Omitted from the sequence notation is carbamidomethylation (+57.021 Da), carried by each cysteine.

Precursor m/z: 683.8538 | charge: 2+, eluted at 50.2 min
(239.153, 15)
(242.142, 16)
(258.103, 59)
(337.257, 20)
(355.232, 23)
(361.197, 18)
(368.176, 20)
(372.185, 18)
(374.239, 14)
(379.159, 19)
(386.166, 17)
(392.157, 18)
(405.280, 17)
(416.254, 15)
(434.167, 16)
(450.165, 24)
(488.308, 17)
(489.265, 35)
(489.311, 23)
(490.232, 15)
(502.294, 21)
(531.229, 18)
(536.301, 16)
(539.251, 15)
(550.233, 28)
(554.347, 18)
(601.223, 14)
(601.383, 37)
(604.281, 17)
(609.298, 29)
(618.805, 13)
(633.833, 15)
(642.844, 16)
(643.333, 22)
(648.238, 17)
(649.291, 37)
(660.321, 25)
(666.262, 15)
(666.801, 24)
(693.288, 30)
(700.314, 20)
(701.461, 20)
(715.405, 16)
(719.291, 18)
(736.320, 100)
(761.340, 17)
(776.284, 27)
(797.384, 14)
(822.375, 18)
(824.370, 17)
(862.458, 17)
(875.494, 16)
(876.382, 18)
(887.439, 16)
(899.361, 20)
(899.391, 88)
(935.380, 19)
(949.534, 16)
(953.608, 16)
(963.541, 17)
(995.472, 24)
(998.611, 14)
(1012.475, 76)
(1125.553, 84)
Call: IQLLYSCDVQK
Posterior probability: 99%
Chemical formula: C60H99N15O19S | Calculated mass: 1365.6962 Da | Matched intensity: 31% | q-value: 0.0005 | Order taken from the database: I1-Q2, V9-K11
Interpreted peaks: 374.239 is y(3), 489.265 is y(4), 649.291 is y(5), 736.320 is y(6), 899.391 is y(7), 1012.475 is y(8), 1125.553 is y(9), 355.232 is b(3), 719.291 is y(6)-17, 618.805 is y(10)-17(2+)

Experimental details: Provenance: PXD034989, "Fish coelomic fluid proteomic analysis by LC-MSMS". Proteins were proteolysed with trypsin. The instrument was timsTOF Pro.